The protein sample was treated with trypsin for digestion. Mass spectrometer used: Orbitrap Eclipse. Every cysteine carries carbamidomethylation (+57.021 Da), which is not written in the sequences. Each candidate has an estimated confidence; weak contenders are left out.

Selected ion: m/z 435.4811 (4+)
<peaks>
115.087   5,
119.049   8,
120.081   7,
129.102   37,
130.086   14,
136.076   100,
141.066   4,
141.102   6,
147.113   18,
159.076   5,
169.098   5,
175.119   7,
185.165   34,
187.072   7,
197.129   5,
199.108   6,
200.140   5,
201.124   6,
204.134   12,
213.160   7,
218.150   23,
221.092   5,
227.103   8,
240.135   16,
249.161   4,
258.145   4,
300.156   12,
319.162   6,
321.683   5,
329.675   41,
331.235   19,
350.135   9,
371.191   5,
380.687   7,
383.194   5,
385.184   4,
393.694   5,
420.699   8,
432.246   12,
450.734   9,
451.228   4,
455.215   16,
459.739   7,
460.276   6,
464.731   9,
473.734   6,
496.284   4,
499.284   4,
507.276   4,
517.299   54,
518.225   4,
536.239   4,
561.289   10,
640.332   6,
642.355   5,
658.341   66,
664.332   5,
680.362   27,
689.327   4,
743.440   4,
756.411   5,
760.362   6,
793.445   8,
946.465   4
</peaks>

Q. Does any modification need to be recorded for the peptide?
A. No, none to report.

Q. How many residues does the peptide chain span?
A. Number of residues: 15.

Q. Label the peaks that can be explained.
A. 129.102 [y1-H2O], 130.086 [y1-NH3], 136.076 [imm(Y)], 141.102 [int(PA-CO)], 147.113 [y1], 159.076 [int(GE-CO)], 169.098 [int(PA)], 187.072 [int(GE)], 200.140 [y2-H2O], 201.124 [y2-NH3], 218.150 [y2], 221.092 [int(YG)], 240.135 [b2-H2O], 258.145 [b2], 300.156 [int(GEL)], 331.235 [y3], 350.135 [int(YGE)], 371.191 [int(GELA)], 380.687 [b6-H2O^2], 460.276 [y4], 464.731 [b8-H2O^2], 473.734 [b8^2], 499.284 [y5-H2O], 517.299 [y5], 518.225 [b4-H2O], 536.239 [b4], 664.332 [b5], 680.362 [y6], 760.362 [b6-H2O], 793.445 [y7], 946.465 [b8]

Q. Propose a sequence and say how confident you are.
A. EKYDKNPALYGELAK
Probability correct: 99%

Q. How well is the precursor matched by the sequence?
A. Error +0.9 ppm vs. calculated m/z 435.4807.

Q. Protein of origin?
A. Carbonic anhydrase, chloroplastic (P17067, Pisum sativum), residues 134 to 148 (other genes whose proteins hold it: 1).